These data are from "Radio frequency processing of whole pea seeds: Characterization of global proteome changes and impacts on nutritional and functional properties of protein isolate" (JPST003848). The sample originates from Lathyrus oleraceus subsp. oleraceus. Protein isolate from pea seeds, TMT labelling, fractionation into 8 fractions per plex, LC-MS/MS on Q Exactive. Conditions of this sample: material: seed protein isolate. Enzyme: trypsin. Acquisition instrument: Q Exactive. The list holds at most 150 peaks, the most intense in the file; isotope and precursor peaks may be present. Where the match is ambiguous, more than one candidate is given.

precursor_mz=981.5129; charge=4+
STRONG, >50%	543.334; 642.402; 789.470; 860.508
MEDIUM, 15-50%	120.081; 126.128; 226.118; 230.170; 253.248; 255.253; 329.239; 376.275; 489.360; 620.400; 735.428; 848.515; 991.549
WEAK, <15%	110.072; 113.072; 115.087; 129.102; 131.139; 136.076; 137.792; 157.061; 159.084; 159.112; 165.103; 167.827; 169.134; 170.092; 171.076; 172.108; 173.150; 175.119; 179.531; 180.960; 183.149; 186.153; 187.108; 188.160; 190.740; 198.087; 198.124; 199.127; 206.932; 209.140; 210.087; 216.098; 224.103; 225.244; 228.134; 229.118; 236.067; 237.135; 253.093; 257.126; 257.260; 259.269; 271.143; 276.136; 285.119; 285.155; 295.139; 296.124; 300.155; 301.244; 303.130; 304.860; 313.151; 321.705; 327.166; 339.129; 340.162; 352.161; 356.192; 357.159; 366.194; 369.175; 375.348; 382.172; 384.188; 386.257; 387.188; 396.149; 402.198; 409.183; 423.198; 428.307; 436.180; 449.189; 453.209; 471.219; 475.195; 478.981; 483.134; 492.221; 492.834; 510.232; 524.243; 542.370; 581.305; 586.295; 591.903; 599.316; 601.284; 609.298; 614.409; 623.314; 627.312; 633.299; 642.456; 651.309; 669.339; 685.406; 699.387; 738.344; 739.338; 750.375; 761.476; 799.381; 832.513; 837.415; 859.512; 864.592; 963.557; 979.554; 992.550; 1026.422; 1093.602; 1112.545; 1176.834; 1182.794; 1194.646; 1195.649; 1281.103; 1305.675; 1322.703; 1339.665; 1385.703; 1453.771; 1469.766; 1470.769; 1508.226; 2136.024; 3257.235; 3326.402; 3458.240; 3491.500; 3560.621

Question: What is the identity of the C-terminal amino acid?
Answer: Lysine (K)

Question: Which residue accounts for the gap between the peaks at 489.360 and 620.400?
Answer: The spacing comes out at 131.040. That corresponds to methionine (M), residue mass 131.040.

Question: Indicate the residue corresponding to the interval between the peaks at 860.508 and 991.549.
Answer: Observed 131.041, residue mass 131.040, matched to methionine (M).

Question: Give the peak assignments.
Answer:
| m/z | ion |
|---|---|
| 110.07 | Imm-H |
| 120.08 | Imm-F |
| 126.13 | reporter ion |
| 131.14 | reporter ion |
| 159.11 | internal VS-28 |
| 187.11 | internal VS |
| 198.09 | internal QS-18 |
| 198.12 | internal PQ-28 |
| 199.13 | internal PQ-28 M+1 |
| 209.14 | internal HV-28 |
| 216.10 | internal QS |
| 226.12 | internal PQ |
| 229.12 | internal VE |
| 230.17 | intact tag |
| 237.14 | internal HV |
| 253.09 | internal DH |
| 276.14 | internal FQ |
| 295.14 | internal PQS-18 |
| 300.16 | internal VEA |
| 301.24 | a1 |
| 303.13 | internal SGTG |
| 313.15 | internal PQS |
| 329.24 | b1 |
| 352.16 | internal VDH |
| 357.16 | internal MPQ |
| 376.28 | y1 |
| 387.19 | internal SVEA |
| 423.20 | internal AVDH |
| 428.31 | b2 |
| 471.22 | internal PQSGT |
| 475.20 | internal QTNM |
| 489.36 | y2 |
| 543.33 | b3 |
| 614.41 | a4 |
| 620.40 | y3 |
| 642.40 | b4 |
| 735.43 | y4 |
| 761.48 | a5 |
| 789.47 | b5 |
| 832.51 | a6 |
| 848.52 | y5 |
| 860.51 | b6 |
| 963.56 | a7 |
| 979.55 | y6 |
| 991.55 | b7 |
| 992.55 | b7 M+1 |
| 1093.60 | y7 |
| 1194.65 | y8 |
| 1195.65 | y8 M+1 |
| 1305.68 | y9-17 |
| 1322.70 | y9 |
| 1469.77 | y10 |
| 1470.77 | y10 M+1 |

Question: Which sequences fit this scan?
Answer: (+229.16)-VVDVFAMPQSGTGVSVEAVDHVFQTNMLDMLK(+229.16) - 0.99

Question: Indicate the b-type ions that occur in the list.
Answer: b1, b2, b3, b4, b5, b6 and b7.

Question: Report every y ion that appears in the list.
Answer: y1, y2, y3, y4, y5, y6, y7, y8, y9 and y10.

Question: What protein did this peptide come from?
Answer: Multicatalytic endopeptidase (KIW84_060313, A0A9D4W1Z6, Pisum sativum), residues 78 to 109; the same sequence is also encoded elsewhere (other genes: 2).